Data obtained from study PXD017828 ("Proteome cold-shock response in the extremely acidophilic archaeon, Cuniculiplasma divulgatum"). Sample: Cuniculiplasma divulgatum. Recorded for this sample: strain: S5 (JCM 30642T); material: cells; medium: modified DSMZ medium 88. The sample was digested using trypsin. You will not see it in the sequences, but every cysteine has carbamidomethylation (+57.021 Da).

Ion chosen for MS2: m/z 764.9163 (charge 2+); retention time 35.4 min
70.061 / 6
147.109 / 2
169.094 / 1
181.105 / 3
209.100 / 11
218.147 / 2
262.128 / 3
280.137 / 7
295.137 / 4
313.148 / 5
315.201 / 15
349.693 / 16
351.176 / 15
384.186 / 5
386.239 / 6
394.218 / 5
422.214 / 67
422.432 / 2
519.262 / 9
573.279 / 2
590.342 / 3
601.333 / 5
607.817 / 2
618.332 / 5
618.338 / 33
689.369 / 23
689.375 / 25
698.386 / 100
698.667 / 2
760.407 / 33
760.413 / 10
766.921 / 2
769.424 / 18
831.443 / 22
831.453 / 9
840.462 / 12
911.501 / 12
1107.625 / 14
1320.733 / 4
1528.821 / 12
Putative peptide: HAAAAPVAAAPSQAPAK
Estimated confidence: confident, 99%
Not ruled out: none in contention
Mods: none
Molecular formula: C67H109N21O20
Theoretical neutral mass: 1527.8158 Da
Precursor mass error: +1.5 ppm
From protein: Large ribosomal subunit protein P1 (rpl12, A0A1N5SIB9)
Protein positions: 56-72
Species: Cuniculiplasma divulgatum
Measured neutral mass: 1527.818 Da
Order taken from the database: H1-A2, S12-Q13, A16-K17
Identified fragments: 181.105 -> a2 | 209.100 -> b2 | 218.147 -> y2 | 262.128 -> b3-H2O | 280.137 -> b3 | 315.201 -> y3 | 351.176 -> b4 | 384.186 -> int. APSQ | 386.239 -> y4 | 394.218 -> a5 | 422.214 -> b5 | 519.262 -> b6 | 590.342 -> a7 | 601.333 -> y6 | 607.817 -> b14++ | 618.338 -> b7 | 689.375 -> b8 | 698.386 -> y7 | 760.413 -> b9 | 769.424 -> y8 | 831.443 -> b10 | 840.462 -> y9 | 911.501 -> y10 | 1107.625 -> y12 | 1320.733 -> y15 | 1528.821 -> p